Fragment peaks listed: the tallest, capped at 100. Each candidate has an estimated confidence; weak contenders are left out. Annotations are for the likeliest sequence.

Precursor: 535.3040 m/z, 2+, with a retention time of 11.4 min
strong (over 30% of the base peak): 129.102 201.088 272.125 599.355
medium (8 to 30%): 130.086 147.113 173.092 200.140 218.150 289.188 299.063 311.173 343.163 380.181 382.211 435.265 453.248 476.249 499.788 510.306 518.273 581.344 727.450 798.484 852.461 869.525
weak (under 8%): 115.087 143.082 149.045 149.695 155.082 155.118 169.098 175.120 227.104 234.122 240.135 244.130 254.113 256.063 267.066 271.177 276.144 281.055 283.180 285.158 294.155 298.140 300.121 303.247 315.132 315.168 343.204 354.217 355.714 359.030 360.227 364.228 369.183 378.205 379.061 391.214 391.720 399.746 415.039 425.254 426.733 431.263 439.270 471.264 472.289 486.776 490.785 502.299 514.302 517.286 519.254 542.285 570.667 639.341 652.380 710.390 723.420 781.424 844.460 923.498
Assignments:
147.113 → y_1
218.150 → y_2
289.188 → y_3
360.227 → y_4
431.263 → y_5
502.299 → y_6
599.355 → y_7
727.450 → y_8
364.228 → y_8²⁺
798.484 → y_9
399.746 → y_9²⁺
869.525 → y_10
435.265 → y_10²⁺
499.788 → y_11²⁺
201.088 → b_2
272.125 → b_3
343.163 → b_4
471.264 → b_5
639.341 → b_7
710.390 → b_8
781.424 → b_9
391.214 → b_9²⁺
852.461 → b_10
426.733 → b_10²⁺
923.498 → b_11
129.102 → y_1-H2O
130.086 → y_1-NH3
200.140 → y_2-H2O
271.177 → y_3-H2O
343.204 → y_4-NH3
355.714 → y_8-NH3²⁺
490.785 → y_11-H2O²⁺
254.113 → b_3-H2O
453.248 → b_5-H2O
276.144 → b_6-NH3²⁺
311.173 → b_7-H2O²⁺
382.211 → b_9-H2O²⁺
173.092 → a_2
244.130 → a_3
315.168 → a_4
115.087 → int AA-CO
143.082 → int AA
169.098 → int PA
240.135 → int PAA
285.158 → int AAAA
Rank 1: AEAAKPAAAAAK
Confidence: 99%
Runners-up: none close
Mods: none | Chemical formula: C46H80N14O15 | Calculated mass: 1068.5928 Da | Mass error: +0.6 ppm | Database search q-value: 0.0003 | From protein: Large ribosomal subunit protein eL22 (RpL22, P50887) | Location: 40-51 | Protein's organism: Drosophila melanogaster | Neutral mass: 1068.593 Da | Order taken from the database: none

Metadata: Species of origin: Drosophila melanogaster. The study asks how the ER protein Gore-tex/Osiris23 (Gox) drives nanopore formation in Drosophila olfactory hair cuticle through ER-phagy and endocytosis. Affinity purification mass spectrometry of tagged Gox expressed in S2 cells was used to find interacting proteins, and a PTM analysis mapped Gox ubiquitination sites. Digestion: trypsin.